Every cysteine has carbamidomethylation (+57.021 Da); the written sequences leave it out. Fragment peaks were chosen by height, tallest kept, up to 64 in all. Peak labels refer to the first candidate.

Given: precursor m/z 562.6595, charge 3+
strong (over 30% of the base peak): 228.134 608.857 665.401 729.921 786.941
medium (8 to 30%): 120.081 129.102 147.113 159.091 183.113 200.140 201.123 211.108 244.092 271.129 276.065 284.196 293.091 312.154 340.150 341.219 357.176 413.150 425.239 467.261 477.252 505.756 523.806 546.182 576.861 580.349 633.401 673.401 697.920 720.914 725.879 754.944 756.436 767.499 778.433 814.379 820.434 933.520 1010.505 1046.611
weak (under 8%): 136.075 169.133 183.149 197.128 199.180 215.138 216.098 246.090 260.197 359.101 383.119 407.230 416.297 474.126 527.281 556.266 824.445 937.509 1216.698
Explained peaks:
147.113  y1 +K
260.197  y2 +I
416.297  y3 +R
673.401  y5 +QE
820.434  y6 +M[+15.9949]
933.520  y7 +I
467.261  y7 2+
1046.611  y8 +L
523.806  y8 2+
580.349  y9 2+ +L
1216.698  y10 +G
608.857  y10 2+
665.401  y11 2+ +L
729.921  y12 2+ +E
786.941  y13 2+ +N
228.134  b2 +LN
357.176  b3 +E
527.281  b5 +LG
129.102  y1-H2O
756.436  y6-CH4SO
576.861  y10-CH4SO 2+
633.401  y11-CH4SO 2+
697.920  y12-CH4SO 2+
720.914  y12-H2O 2+
754.944  y13-CH4SO 2+
778.433  y13-NH3 2+
211.108  b2-NH3
340.150  b3-NH3
200.140  a2
216.098  int. NE-CO
244.092  int. NE
284.196  int. LGL
Peptide: LNELGLLIM[+15.9949]QERIK
How sure: very strong
Not ruled out: none
Modified residues: oxidation on M9
Formula: C74H132N20O22S
Theoretical neutral mass: 1684.9546 Da
Precursor error: +1.2 ppm
Share of listed intensity explained: 66%
Bond coverage: 12 of 13
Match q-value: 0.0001

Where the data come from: Recorded for this sample: run type: standard; material: synthetic tryptic peptide pool. Instrument: Orbitrap Fusion ETD; fragmentation: HCD. These are synthetic peptides, not a digest.